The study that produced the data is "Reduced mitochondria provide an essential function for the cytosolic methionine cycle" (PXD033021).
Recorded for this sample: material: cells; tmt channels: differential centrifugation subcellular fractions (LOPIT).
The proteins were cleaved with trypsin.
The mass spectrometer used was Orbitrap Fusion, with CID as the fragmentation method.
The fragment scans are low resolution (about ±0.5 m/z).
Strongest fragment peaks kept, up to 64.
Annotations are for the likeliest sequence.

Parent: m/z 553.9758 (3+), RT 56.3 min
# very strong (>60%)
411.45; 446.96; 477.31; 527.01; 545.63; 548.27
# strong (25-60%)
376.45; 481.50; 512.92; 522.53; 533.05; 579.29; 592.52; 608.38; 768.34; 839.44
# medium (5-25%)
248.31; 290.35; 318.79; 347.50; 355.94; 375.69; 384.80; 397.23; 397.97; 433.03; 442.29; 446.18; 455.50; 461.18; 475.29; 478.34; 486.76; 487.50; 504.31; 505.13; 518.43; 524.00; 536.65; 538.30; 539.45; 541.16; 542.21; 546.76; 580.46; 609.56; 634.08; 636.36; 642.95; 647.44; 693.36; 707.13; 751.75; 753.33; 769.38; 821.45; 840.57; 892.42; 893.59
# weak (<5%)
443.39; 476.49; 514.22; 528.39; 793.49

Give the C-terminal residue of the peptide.
The residue is lysine (K).

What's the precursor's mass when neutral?
With 1.00728 as the proton mass, (m/z − 1.00728) × 3 = 1658.906 Da.

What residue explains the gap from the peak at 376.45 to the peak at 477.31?
Here the gap is 100.86, a match for threonine (T) with its residue mass of 101.05.

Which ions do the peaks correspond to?
376.45  y1 +K(tmt)
477.31  y2 +T
608.38  y3 +M
768.34  y4 +C(cam)
384.80  y4++
839.44  y5 +A
512.92  y7++ +GQ
541.16  y8++ +G
442.29  b2 +(tmt)-VI
579.29  b3 +H
290.35  b3++
636.36  b4 +G
318.79  b4++
693.36  b5 +G
347.50  b5++
821.45  b6 +Q
411.45  b6++
892.42  b7 +A
446.96  b7++
527.01  b8++ +C(cam)
592.52  b9++ +M
642.95  b10++ +T
548.27  precursor-H2O+++
443.39  b2 isotope
478.34  y2 isotope
580.46  b3 isotope
609.56  y3 isotope
769.38  y4 isotope
840.57  y5 isotope

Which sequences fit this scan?
1. (tmt)-VIHGGQAC(cam)MTK(tmt) - 99%

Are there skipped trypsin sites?
Missed cleavages: none.

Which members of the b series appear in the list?
b2, b3, b4, b5, b6, b7, b8, b9 and b10.

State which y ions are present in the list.
y1, y2, y3, y4, y5, y7 and y8.